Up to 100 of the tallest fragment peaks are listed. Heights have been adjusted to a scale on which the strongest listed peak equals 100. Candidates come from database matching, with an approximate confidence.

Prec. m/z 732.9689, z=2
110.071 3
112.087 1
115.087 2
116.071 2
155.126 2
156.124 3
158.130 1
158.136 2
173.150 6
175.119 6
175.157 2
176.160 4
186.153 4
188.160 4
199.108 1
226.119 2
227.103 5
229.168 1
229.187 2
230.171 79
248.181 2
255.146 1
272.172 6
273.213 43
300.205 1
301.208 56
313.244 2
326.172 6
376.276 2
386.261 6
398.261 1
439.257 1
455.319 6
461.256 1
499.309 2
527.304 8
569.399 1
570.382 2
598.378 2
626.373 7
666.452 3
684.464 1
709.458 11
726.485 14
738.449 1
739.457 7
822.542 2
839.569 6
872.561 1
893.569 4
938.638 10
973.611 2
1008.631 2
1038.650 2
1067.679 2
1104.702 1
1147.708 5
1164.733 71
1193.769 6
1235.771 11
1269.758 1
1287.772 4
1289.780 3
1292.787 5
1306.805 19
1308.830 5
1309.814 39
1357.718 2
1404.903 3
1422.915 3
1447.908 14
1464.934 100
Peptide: [TMT6plex]-APEVLPK[TMT6plex]PR
Probability: 99%
Mods: a TMT 6/10/11-plex tag on the N-terminus and a TMT 6/10/11-plex tag on K7; Elemental formula: C62[13C]8H119N15[15N]2O16; Precursor error: +0.2 ppm; Bonds covered: 7 of 8; Protein match: Cytochrome c oxidase subunit 6C (COX6C, P09669); Position in protein: 2-10; Taxon: Homo sapiens; Measured neutral mass: 1463.923 Da; Residues the ladder does not order: P6-K7
Peak labels: [(112.087, "immonium R-NH3"), (175.119, "y1"), (199.108, "int(PE-CO)"), (227.103, "int(PE)"), (230.171, "whole tag"), (255.146, "y2-NH3"), (272.172, "y2"), (273.213, "a1"), (301.208, "b1"), (326.172, "int(PEV)"), (398.261, "b2"), (439.257, "int(PEVL)"), (455.319, "int(PK[TMT6plex])"), (499.309, "a3"), (527.304, "b3"), (598.378, "a4"), (626.373, "b4"), (709.458, "y4-NH3"), (726.485, "y4"), (739.457, "b5"), (822.542, "y5-NH3"), (839.569, "y5"), (893.569, "int(PEVLPK[TMT6plex])"), (938.638, "y6"), (1067.679, "y7"), (1147.708, "y8-NH3"), (1164.733, "y8"), (1193.769, "b7"), (1464.934, "prec")]

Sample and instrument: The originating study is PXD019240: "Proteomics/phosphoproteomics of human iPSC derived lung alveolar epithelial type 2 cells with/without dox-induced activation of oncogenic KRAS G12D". Source species: Homo sapiens. Conditions of this sample: strain: iPSC line with NKX2-1 GFP and SFTPC tdTomato reporters; material: iPSC-derived alveolar epithelial type 2 cells; genotype: doxycycline-inducible KRAS G12D in AAVS1; extract: whole proteome; tmt mix: doxycycline vs vehicle. Enzymatic digestion was performed using trypsin. Spectra were acquired on Q Exactive HF-X. The software merged each recognised isotope cluster into one peak at charge 1.